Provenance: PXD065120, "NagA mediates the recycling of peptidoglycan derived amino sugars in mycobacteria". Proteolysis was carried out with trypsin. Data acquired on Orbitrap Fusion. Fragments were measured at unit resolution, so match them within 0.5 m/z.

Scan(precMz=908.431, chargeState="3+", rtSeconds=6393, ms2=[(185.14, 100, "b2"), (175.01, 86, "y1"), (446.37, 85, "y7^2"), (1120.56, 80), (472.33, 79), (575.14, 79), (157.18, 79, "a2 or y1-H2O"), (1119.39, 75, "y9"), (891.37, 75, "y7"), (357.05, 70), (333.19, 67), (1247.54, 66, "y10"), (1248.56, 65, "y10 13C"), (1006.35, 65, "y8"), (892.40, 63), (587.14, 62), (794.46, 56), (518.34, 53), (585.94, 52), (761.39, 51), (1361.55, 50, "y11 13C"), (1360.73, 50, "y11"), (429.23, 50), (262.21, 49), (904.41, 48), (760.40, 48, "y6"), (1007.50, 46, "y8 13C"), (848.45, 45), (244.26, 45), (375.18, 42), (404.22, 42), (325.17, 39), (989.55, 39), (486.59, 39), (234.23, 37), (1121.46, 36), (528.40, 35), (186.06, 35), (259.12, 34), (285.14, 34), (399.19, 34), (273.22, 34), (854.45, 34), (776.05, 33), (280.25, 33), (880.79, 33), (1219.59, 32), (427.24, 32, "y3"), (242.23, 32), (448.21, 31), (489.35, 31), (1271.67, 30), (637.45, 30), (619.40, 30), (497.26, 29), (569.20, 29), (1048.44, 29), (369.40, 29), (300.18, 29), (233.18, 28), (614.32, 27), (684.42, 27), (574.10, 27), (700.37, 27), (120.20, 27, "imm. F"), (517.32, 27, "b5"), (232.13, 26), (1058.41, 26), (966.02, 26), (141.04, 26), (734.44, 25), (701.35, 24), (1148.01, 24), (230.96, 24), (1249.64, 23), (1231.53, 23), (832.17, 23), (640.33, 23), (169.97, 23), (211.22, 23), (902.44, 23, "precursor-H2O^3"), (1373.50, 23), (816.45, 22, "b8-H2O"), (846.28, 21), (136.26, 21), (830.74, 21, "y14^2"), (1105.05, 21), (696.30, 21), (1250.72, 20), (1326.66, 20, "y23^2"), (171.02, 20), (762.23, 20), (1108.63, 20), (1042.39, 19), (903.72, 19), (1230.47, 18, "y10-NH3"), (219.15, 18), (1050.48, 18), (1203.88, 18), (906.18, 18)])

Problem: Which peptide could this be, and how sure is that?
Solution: ALANFLFGDDDALIQIDMGEFHDR
Chance of being right: 99%

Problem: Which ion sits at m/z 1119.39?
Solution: At m/z 1119.39 the ion is y9, which denotes the last 9 residues (IDMGEFHDR), charge 1+.

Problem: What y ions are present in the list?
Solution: y1, y3, y6, y7, y8, y9, y10, y11, y14 and y23.

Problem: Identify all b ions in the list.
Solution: b2 and b5.

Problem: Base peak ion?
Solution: Assignment for m/z 185.14: b2, i.e. the first 2 residues (AL), charge 1+.